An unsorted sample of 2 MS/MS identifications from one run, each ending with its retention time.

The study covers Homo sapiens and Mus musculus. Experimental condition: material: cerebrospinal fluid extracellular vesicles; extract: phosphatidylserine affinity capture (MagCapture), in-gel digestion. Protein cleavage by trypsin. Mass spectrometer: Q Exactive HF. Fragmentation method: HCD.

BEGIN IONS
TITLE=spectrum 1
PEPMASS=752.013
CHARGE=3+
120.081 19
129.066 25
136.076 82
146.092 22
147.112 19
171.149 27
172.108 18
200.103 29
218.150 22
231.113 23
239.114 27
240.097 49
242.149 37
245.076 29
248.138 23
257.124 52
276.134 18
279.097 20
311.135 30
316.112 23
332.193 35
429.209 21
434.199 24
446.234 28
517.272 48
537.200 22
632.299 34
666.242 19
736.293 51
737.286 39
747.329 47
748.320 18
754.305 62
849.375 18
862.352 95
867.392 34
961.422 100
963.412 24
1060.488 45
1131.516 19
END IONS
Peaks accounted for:
147.112 → y1
218.150 → y2
332.193 → y3
446.234 → y4
517.272 → y5
632.299 → y6
747.329 → y7
862.352 → y8
961.422 → y9
1060.488 → y10
1131.516 → y11
276.134 → b2
754.305 → b6
867.392 → b7
429.209 → y4-NH3
537.200 → b4-NH3
666.242 → b5-NH3
736.293 → b6-H2O
849.375 → b7-H2O
248.138 → a2
172.108 → QA-CO internal
200.103 → QA internal
242.149 → LQ internal
245.076 → DQ[Deamidated] internal
257.124 → QQ internal
279.097 → YD internal
316.112 → DQ[Deamidated]A internal
120.081 → F immonium
136.076 → Y immonium
Top hit: QFYDQ[Deamidated]ALQQAVVDDDANNAK
Confidence: 90%
RT (min): 45.6

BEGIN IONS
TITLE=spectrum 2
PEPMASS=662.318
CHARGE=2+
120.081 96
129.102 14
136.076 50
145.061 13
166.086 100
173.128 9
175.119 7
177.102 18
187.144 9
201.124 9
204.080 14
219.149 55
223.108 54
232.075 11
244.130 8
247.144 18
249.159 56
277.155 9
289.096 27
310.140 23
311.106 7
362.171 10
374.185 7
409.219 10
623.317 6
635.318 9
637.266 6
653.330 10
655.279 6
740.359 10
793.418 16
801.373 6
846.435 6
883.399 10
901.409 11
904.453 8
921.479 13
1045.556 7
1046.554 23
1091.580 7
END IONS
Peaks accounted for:
166.086 → y1
223.108 → y2
310.140 → y3
247.144 → b2
362.171 → b3
653.330 → b5
901.409 → b7
635.318 → b5-H2O
883.399 → b7-H2O
219.149 → a2
145.061 → SG internal
173.128 → IS-CO internal
201.124 → IS internal
244.130 → DK internal
311.106 → YM[Oxidation] internal
120.081 → F immonium
136.076 → Y immonium
Top hit: VFDKYM[Oxidation]TISGF
Confidence: 99%
RT (min): 45.0